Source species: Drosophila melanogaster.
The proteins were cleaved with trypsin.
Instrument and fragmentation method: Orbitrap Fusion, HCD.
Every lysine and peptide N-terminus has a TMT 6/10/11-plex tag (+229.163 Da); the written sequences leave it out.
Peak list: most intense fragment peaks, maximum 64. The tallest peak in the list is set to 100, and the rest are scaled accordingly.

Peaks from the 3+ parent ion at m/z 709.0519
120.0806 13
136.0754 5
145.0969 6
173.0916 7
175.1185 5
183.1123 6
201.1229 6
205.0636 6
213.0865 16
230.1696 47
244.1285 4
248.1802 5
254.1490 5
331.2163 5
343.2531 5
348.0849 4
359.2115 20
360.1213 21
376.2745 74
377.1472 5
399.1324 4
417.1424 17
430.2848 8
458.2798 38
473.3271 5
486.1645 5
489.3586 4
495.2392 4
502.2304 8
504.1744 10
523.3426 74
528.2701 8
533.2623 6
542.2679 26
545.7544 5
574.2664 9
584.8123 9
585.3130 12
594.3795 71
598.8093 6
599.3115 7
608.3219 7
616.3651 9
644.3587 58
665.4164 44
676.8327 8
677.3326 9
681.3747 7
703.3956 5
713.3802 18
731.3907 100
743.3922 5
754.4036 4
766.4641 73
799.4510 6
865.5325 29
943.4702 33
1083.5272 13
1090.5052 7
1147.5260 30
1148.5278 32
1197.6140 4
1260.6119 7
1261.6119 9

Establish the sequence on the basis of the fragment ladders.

With m/z 709.0519 and charge 3+, the precursor has a neutral mass of 2124.134 Da.

y series | from C-terminus | start H2O + H+ (19.018):
y1 376.2745: +357.2567 = K(+229.16)
y2 523.3426: +147.0681 = F
y3 594.3795: +71.0369 = A
y4 665.4164: +71.0369 = A
y5 766.4641: +101.0477 = T
y6 865.5325: +99.0684 = V
Interval from the last y ion to the full peptide (MH+): 1259.61 = residues not identified by this step

Reading the b ions from the N-terminus, with a proton (1.007) as the start:
b1 359.2115: +358.2042 = E with the terminal +229.16
b2 458.2798: +99.0683 = V
b3 644.3587: +186.0789 = W
b4 731.3907: +87.0320 = S
b6 943.4702: +212.0795 = a mass that would fit D + P
b7 1090.5052: +147.0350 = M(+15.99)
b8 1147.5260: +57.0208 = G
b9 1260.6119: +113.0859 = L/I

Together the steps give EVWS[212.0795 Da]M[Oxidation]GLVTAAFK, with each open stretch written as its mass. Leu and Ile weigh the same, so both are written L.

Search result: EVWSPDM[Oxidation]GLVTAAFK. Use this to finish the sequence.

PD accounts for the 212.0795 gap (calc. 212.080).
The whole peptide comes to 2124.133 Da, against 2124.134 measured.

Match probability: 99%
Fragment ions: {"imm(F)": 120.0806, "internal TA-28": 145.0969, "internal TA": 173.0916, "internal VT-18": 183.1123, "internal VT": 201.1229, "internal M[Oxidation]G": 205.0636, "internal PD": 213.0865, "cleaved tag": 230.1696, "internal TAA": 244.1285, "a1": 331.2163, "b1": 359.2115, "internal PDM[Oxidation]": 360.1213, "y1": 376.2745, "internal PDM[Oxidation]G": 417.1424, "a2": 430.2848, "b2": 458.2798, "y2": 523.3426, "y3": 594.3795, "a3": 616.3651, "b3": 644.3587, "y4": 665.4164, "a4": 703.3956, "b4-18": 713.3802, "b4": 731.3907, "y5": 766.4641, "y6": 865.5325, "b6": 943.4702, "b8-64": 1083.5272, "b7": 1090.5052, "b8": 1147.5260, "b8 iso1": 1148.5278, "b9": 1260.6119, "b9 iso1": 1261.6119}